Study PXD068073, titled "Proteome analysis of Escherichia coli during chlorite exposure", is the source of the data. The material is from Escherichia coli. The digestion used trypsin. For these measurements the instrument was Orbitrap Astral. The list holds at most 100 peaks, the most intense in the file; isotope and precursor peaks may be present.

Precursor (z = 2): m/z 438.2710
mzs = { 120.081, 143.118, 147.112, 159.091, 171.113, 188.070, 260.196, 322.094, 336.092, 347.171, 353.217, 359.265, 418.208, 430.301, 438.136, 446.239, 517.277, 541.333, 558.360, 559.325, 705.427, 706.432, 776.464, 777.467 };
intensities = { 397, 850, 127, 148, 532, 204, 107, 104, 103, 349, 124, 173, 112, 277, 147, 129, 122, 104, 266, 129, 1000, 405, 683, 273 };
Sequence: VAFQAVIK - firm
Error: -0.2 ppm
Species: Escherichia coli
Precursor neutral mass: 874.527 Da
Fragment annotation: 147.11 y1 | 260.20 y2 | 359.27 y3 | 430.30 y4 | 558.36 y5 | 705.43 y6 | 353.22 y6++ | 776.46 y7 | 171.11 b2 | 446.24 b4 | 517.28 b5 | 541.33 y5-NH3 | 143.12 a2 | 347.17 int AFQ | 418.21 int AFQA | 120.08 imm(F) | 706.43 y6 M+1 | 777.47 y7 M+1